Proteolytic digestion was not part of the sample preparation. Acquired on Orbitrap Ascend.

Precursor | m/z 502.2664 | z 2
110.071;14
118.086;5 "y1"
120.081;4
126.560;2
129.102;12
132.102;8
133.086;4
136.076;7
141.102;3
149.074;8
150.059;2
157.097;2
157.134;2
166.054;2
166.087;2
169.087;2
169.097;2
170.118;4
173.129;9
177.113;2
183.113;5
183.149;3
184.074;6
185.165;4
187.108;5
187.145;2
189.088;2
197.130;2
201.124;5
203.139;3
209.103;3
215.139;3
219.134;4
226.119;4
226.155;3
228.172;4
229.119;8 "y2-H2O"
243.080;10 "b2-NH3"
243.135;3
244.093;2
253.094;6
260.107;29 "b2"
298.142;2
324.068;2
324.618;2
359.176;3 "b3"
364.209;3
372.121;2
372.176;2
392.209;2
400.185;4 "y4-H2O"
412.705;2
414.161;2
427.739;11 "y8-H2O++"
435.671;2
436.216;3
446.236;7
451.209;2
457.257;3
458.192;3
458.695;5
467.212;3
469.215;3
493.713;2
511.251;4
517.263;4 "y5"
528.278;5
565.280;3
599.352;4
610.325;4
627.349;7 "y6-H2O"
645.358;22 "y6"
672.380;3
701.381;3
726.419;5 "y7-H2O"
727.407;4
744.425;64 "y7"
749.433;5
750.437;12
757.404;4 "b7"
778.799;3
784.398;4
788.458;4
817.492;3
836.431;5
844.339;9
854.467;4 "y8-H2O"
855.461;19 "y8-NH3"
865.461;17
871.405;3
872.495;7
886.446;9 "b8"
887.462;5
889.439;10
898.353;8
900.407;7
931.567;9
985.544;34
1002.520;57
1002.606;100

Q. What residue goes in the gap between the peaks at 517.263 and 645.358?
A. The spacing of 128.095 matches lysine (K), whose residue mass is 128.095.

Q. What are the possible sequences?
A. MQVKVGNEV
Estimated confidence: 99%